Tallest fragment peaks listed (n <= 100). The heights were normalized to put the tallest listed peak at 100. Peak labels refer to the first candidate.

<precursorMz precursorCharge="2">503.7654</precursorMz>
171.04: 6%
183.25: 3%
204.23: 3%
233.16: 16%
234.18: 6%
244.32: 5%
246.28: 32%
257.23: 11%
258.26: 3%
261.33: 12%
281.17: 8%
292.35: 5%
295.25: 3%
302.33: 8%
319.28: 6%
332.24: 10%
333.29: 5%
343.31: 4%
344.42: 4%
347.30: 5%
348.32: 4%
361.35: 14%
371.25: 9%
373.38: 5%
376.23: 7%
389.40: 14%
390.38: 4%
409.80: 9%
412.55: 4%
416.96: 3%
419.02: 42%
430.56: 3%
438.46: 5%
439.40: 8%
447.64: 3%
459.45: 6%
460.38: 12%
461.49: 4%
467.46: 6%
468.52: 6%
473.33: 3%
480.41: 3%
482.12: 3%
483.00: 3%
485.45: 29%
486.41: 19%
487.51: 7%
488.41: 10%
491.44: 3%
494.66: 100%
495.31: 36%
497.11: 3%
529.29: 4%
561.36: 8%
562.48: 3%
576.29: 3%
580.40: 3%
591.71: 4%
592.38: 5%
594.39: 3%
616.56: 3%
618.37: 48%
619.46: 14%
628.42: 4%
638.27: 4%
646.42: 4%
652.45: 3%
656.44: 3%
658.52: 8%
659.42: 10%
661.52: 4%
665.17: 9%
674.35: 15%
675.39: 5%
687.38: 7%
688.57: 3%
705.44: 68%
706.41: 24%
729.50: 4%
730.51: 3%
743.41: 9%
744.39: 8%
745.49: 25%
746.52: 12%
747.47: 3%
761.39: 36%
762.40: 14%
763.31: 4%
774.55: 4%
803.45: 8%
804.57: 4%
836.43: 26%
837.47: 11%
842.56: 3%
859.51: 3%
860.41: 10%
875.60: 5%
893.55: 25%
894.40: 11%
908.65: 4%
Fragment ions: 246.28: y2; 361.35: y3; 460.38: y4; 561.36: y5; 618.37: y6; 705.44: y7; 836.43: y8; 419.02: y8^2; 893.55: y9; 302.33: b3; 389.40: b4; 646.42: b7; 761.39: b8; 860.41: b9; 343.31: y3-H2O; 875.60: y9-H2O; 371.25: b4-H2O; 529.29: b6-H2O; 628.42: b7-H2O; 743.41: b8-H2O; 842.56: b9-H2O; 494.66: prec-H2O^2; 390.38: b4 isotope; 461.49: y4 isotope; 562.48: y5 isotope; 619.46: y6 isotope; 706.41: y7 isotope; 762.40: b8 isotope; 837.47: y8 isotope; 894.40: y9 isotope
Match: LGMSGTVDVK
Confidence in the match: confident, 99%
Modifications: none; Chemical formula: C42H75N11O15S; Monoisotopic mass: 1005.5165 Da; Backbone bonds with an ion: 9 of 9; Precursor neutral mass: 1005.516 Da; Order not fixed by the main ion series: none

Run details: The study's record names Bathymodiolus thermophilus and Bathymodiolus azoricus. Digestion enzyme: trypsin. Fragment tolerance: 0.5 m/z.